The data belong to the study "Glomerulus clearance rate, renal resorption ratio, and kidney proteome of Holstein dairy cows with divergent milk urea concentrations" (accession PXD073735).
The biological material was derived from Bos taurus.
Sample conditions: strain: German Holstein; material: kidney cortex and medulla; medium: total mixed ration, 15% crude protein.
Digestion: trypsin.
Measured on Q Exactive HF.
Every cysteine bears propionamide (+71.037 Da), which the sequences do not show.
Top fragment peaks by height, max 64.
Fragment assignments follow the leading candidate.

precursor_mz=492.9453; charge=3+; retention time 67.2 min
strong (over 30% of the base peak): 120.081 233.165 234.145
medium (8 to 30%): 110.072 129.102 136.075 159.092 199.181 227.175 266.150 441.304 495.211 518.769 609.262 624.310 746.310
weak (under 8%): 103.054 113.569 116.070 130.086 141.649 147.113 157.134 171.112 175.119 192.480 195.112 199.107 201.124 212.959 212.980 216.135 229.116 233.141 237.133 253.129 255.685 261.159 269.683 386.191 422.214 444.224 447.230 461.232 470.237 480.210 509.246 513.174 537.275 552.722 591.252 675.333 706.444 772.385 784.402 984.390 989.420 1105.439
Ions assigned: 116.070: y1+ +P, 253.129: y2+ +H, 537.275: y5+ +GQV, 624.310: y6+ +S, 386.191: y7++ +F, 470.237: y9++ +PA, 518.769: y10++ +P, 227.175: b2+ +LI, 441.304: b4+ +LT, 706.444: b7+ +PPA, 461.232: y9-H2O++, 199.181: a2+, 171.112: internal TP-CO, 195.112: internal PP, 199.107: internal TP, 237.133: internal VH, 266.150: internal PPA, 422.214: internal GQVH, 110.072: immonium H, 120.081: immonium F
Sequences that fit: {"LILTPPAFSGQVHP": 0.99}
Formula: C70H109N17O18
Calculated monoisotopic mass: 1475.8136 Da
Backbone bonds with an ion: 8 of 13
From protein: Glycine N-acyltransferase-like protein (GLYATL3, E1BI09)
Protein positions: 274-287
Organism: Bos taurus